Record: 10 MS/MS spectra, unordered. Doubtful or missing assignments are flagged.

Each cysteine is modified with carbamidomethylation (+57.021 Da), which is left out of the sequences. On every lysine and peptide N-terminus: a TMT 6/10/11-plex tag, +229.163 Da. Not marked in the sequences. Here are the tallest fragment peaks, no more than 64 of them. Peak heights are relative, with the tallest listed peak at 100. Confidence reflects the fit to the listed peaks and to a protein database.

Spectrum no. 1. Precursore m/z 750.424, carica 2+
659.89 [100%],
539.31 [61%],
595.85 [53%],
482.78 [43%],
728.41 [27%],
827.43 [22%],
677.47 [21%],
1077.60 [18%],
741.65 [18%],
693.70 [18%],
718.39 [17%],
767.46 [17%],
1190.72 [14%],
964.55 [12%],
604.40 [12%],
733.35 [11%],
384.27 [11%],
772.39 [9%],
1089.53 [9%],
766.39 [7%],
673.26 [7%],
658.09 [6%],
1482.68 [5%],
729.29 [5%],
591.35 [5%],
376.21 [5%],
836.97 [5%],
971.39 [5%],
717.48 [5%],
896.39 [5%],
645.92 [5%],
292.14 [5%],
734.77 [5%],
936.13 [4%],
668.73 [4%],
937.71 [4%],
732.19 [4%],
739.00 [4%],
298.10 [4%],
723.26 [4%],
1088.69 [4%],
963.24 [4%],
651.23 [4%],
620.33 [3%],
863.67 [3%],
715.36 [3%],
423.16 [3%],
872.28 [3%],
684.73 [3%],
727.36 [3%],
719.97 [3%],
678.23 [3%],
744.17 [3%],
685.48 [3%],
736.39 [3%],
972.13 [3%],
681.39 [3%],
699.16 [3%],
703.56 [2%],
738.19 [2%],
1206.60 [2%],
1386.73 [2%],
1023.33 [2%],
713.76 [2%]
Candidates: {"VAVNDVHLLQY": "very strong"}
PTMs: only the fixed ones
Theoretical neutral mass: 1498.8347 Da
Assignments: y2-H2O at 292.14, y3 at 423.16, b7(2+) at 482.78, b8(2+) at 539.31, b9(2+) at 595.85, b10(2+) at 659.89, y5 at 673.26, b5 at 728.41, b5+i at 729.29, prec-H2O(2+) at 741.65, y6 at 772.39, b6 at 827.43, b7 at 964.55, b8 at 1077.60, b9 at 1190.72

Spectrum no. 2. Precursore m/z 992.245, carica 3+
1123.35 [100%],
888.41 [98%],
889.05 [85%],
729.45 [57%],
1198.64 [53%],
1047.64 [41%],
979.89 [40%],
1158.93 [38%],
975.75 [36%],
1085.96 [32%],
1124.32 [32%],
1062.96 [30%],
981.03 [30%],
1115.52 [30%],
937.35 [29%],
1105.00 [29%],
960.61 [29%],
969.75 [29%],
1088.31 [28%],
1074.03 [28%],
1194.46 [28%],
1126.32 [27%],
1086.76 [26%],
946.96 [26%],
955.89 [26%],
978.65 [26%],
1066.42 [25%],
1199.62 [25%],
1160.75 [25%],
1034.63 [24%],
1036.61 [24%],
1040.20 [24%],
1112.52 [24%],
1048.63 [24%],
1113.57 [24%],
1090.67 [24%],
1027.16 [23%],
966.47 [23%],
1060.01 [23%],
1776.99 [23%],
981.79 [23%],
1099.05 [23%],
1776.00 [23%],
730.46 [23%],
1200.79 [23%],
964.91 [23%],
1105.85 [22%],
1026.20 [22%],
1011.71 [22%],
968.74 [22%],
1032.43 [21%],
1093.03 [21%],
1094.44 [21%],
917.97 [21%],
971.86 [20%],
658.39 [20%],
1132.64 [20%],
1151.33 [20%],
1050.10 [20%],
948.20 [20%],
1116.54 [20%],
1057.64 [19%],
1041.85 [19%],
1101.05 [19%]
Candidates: {"ILMAAPGMAIPPFIMNTLEKK isolated at M+1": "weak"}
Assignments: b4 at 658.39, b5 at 729.45, b5+i at 730.46, y11(2+) at 888.41, y4 at 975.75, b18-H2O(2+) at 1047.64, a9 at 1057.64, y16(2+) at 1123.35, y17(2+) at 1158.93, y18(2+) at 1194.46, b10 at 1198.64, b10+i at 1199.62, y11 at 1776.00, y11+i at 1776.99

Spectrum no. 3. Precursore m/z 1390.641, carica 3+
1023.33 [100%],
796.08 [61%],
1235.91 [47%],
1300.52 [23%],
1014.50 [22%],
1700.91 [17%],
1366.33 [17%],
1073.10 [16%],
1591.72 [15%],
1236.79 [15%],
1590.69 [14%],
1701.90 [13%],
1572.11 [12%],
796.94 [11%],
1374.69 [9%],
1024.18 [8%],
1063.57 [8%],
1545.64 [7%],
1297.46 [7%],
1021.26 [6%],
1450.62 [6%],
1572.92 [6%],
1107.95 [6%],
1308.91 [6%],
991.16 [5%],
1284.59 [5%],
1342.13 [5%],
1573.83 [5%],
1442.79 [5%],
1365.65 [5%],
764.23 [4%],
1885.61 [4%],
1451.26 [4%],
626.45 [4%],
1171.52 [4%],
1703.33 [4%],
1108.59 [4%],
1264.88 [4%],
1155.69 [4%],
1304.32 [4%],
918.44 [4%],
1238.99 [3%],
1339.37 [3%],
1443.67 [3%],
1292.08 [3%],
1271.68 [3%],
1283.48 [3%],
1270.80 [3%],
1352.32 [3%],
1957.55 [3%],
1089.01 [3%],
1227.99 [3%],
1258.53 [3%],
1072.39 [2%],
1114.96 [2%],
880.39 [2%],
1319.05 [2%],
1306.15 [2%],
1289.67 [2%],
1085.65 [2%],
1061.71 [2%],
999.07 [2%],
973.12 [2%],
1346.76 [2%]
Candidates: {"LGLGIDEDEVTAEEPSAAVPDEIPPLEGDEDASRM(ox)EE": "strong"}
PTMs: oxidation on M35
Theoretical neutral mass: 4168.9208 Da
Assignments: y14(2+) at 796.08, y18(2+) at 1023.33, y20(2+) at 1107.95, b9 at 1171.52, y23(2+) at 1235.91, b10 at 1270.80, y11 at 1283.48, y24(2+) at 1300.52, b24(2+) at 1339.37, b12 at 1442.79, b12+i at 1443.67, y27(2+) at 1450.62, b13 at 1572.11, b13+i at 1572.92, y14 at 1590.69, y14+i at 1591.72, b14 at 1700.91, b14+i at 1701.90

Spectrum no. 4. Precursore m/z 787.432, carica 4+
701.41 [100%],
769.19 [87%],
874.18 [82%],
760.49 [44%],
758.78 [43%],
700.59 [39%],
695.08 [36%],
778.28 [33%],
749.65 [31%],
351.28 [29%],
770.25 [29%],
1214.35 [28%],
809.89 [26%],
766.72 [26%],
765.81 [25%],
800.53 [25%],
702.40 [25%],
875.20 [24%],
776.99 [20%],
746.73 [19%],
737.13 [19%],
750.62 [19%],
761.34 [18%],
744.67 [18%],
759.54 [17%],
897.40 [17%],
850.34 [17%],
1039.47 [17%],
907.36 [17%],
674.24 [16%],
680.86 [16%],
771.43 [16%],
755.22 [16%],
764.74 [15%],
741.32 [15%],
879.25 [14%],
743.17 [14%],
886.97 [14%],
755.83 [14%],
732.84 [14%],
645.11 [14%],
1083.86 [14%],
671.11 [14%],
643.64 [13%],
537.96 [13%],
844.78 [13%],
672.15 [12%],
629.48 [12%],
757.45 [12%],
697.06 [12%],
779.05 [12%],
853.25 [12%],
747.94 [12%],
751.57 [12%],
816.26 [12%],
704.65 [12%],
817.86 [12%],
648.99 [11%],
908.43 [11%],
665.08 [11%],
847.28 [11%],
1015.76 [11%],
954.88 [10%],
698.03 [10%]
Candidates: {"VFSAVELVSNIMQVPEEETIPVEK isolated at M+1": "weak"}
Assignments: b11(2+) at 695.08, y10(2+) at 700.59, y4 at 701.41, y4+i at 702.40, b12(2+) at 760.49, b14(2+) at 874.18

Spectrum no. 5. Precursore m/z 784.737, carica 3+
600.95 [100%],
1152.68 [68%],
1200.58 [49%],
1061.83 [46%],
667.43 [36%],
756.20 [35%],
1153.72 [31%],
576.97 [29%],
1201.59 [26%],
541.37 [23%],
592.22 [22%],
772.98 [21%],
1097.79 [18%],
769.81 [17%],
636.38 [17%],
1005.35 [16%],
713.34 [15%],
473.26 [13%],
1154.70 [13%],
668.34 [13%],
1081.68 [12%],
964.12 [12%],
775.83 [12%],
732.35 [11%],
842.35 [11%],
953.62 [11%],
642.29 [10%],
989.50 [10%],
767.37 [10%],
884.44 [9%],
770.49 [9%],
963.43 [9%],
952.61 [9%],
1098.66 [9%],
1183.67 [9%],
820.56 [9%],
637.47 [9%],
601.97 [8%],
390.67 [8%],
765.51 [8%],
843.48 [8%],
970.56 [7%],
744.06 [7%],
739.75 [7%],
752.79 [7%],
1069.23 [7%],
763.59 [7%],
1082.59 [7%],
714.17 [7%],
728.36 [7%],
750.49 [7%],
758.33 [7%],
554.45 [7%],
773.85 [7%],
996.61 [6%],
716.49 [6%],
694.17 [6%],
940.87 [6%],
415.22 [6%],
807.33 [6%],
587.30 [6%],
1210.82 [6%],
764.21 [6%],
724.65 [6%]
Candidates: {"PGGLLLGDEAPNFEANTTIGH": "very strong"}
PTMs: only the fixed ones
Theoretical neutral mass: 2351.1960 Da
Assignments: b4 at 554.45, b10(2+) at 576.97, y11(2+) at 600.95, y12(2+) at 636.38, y6 at 642.29, b5 at 667.43, b5+i at 668.34, y7 at 713.34, y7+i at 714.17, b13(2+) at 756.20, y14(2+) at 758.33, b14(2+) at 820.56, y8 at 842.35, b8 at 952.61, b17(2+) at 963.43, y9 at 989.50, b19-H2O(2+) at 1061.83, b9 at 1081.68, b9+i at 1082.59, b10 at 1152.68, b10+i at 1153.72, y11 at 1200.58, y11+i at 1201.59

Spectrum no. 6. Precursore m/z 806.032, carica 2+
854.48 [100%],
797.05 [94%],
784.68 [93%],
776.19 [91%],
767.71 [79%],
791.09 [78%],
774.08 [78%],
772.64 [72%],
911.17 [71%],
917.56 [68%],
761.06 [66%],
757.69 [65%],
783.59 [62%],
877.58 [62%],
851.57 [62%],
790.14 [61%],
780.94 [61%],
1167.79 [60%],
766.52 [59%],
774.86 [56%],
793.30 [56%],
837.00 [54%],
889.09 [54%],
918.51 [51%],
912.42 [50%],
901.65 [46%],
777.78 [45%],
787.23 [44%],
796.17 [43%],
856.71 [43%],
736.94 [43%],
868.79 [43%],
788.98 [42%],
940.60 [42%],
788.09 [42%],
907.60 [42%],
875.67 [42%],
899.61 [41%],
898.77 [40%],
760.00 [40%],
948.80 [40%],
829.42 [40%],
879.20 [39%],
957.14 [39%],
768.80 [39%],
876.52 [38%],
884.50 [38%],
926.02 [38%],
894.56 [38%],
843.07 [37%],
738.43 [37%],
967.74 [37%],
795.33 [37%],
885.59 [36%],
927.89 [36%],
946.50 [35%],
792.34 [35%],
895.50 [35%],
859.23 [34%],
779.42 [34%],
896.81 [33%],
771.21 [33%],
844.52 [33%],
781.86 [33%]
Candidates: {"TLPLLQLVQK": "very weak"}
Assignments: prec-H2O(2+) at 797.05, y5 at 844.52, y8 at 1167.79

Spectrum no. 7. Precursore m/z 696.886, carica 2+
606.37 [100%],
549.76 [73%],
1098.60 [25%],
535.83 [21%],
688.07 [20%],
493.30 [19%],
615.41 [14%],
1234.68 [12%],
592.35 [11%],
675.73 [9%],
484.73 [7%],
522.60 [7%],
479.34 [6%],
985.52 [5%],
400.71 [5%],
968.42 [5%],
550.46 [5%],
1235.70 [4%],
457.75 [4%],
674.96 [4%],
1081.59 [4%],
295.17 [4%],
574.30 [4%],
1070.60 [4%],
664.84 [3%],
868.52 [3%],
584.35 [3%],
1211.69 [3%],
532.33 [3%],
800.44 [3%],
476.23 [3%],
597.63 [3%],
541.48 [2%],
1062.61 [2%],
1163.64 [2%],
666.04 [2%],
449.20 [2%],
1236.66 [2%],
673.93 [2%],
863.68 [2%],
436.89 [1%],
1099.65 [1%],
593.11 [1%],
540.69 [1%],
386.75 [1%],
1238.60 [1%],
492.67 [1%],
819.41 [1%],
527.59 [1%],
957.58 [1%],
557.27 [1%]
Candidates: {"TSRPENAIIY": "very strong"}
PTMs: only the fixed ones
Theoretical neutral mass: 1391.7612 Da
Assignments: y2 at 295.17, b5(2+) at 400.71, b6(2+) at 457.75, y4 at 479.34, b7(2+) at 493.30, b8(2+) at 549.76, b3 at 574.30, b9(2+) at 606.37, prec-H2O(2+) at 688.07, b5 at 800.44, b7-NH3 at 968.42, b7 at 985.52, y9 at 1062.61, a8 at 1070.60, b8-NH3 at 1081.59, b8 at 1098.60, b8+i at 1099.65, b9 at 1211.69

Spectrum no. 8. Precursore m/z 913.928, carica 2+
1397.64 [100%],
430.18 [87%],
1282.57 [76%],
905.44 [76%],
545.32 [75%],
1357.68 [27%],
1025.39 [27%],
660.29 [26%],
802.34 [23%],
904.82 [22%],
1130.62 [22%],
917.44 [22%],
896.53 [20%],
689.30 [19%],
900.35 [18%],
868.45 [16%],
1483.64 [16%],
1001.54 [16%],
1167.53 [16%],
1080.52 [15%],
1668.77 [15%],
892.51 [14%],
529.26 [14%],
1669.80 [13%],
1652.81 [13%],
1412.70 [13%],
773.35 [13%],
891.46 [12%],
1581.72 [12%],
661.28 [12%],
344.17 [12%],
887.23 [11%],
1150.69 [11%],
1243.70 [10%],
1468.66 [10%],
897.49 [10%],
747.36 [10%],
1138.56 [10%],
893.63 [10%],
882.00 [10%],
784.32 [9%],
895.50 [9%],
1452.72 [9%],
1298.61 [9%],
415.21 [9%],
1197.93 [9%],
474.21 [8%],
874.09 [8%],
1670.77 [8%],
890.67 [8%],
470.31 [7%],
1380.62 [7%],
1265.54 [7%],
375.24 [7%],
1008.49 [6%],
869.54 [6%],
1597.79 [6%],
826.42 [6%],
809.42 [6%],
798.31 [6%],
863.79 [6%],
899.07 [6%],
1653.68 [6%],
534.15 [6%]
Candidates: {"NANCLDYSDDALAR": "very strong"}
PTMs: only the fixed ones
Theoretical neutral mass: 1825.8468 Da
Assignments: b1 at 344.17, b2 at 415.21, y4 at 430.18, b3 at 529.26, y5 at 545.32, y6 at 660.29, b4 at 689.30, y7 at 747.36, b5-H2O at 784.32, b5 at 802.34, b6-NH3 at 900.35, prec-H2O(2+) at 904.82, b6 at 917.44, y9-NH3 at 1008.49, y9 at 1025.39, b7 at 1080.52, y10 at 1138.56, b8 at 1167.53, b9-NH3 at 1265.54, b9 at 1282.57, y11 at 1298.61, b10-NH3 at 1380.62, b10 at 1397.64, y12 at 1412.70, b11 at 1468.66, y13 at 1483.64, b12 at 1581.72, b13 at 1652.81, b13+i at 1653.68

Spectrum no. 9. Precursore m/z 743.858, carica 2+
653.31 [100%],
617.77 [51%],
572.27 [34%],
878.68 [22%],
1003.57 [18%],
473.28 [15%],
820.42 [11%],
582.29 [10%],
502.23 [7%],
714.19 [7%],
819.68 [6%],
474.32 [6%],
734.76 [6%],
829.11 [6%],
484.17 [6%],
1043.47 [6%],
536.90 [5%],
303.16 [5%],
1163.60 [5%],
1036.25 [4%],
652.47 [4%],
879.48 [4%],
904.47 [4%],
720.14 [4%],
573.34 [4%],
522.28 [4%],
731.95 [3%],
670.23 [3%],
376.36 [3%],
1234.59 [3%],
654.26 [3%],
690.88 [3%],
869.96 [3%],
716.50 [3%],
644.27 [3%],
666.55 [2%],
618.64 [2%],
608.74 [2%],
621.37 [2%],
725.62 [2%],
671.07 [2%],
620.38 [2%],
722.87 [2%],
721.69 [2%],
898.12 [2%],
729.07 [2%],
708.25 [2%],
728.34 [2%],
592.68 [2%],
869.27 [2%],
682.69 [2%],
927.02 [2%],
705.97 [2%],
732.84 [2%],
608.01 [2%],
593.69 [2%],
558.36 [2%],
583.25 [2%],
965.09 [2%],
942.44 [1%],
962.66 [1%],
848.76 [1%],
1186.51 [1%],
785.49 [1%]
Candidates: {"IEGDM(ox)IVCAAY": "strong"}
PTMs: oxidation on M5
Theoretical neutral mass: 1485.7046 Da
Assignments: y4 at 484.17, b4 at 644.27, b6 at 904.47, b7 at 1003.57, b8 at 1163.60, b9 at 1234.59

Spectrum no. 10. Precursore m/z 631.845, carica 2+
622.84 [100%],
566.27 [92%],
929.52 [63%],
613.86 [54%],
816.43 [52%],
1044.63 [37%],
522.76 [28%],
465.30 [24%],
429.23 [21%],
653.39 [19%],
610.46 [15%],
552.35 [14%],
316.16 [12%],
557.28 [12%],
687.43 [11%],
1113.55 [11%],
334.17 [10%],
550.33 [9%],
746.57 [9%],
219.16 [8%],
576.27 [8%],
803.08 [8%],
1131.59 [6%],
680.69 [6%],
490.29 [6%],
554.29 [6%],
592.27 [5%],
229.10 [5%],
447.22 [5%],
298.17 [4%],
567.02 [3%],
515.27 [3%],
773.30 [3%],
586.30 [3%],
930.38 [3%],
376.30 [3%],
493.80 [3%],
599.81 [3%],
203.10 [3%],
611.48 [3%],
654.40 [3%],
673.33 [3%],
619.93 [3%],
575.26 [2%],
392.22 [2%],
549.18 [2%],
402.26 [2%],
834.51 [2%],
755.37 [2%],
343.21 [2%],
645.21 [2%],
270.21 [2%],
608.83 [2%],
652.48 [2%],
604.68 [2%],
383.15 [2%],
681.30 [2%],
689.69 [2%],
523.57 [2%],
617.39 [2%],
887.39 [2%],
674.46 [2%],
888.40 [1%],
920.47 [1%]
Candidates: {"IFYYIDSL": "very strong"}
PTMs: only the fixed ones
Theoretical neutral mass: 1261.6797 Da
Assignments: y2 at 219.16, y3-H2O at 316.16, y3 at 334.17, b1 at 343.21, y4-H2O at 429.23, y4 at 447.22, b2 at 490.29, y5-H2O at 592.27, y5 at 610.46, y5+i at 611.48, prec-H2O(2+) at 622.84, b3 at 653.39, b3+i at 654.40, y6-H2O at 755.37, y6 at 773.30, b4 at 816.43, b5 at 929.52, b5+i at 930.38, b6 at 1044.63, b7-H2O at 1113.55, b7 at 1131.59

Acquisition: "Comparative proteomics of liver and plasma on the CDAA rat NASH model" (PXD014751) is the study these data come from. The origin of the sample is Rattus norvegicus. Liver homogenised, or plasma depleted of six abundant proteins; SDS denaturation, TCEP/iodoacetamide, acetone precipitation, trypsin/LysC digest, TMT labelling, high-pH reversed-phase fractionation into 8 fractions; nanoLC C18 75 cm, Orbitrap Fusion Lumos SPS-MS3. Recorded for this sample: strain: Han Wistar (RjHan:WI); time: 12 weeks on diet; diet: CDAA and CSAA animals mixed in one TMT plex. The peptides come from proteins digested with trypsin. Fragmentation was carried out by CID, with Orbitrap Fusion Lumos as the instrument. The fragment scans are low resolution (about ±0.5 m/z).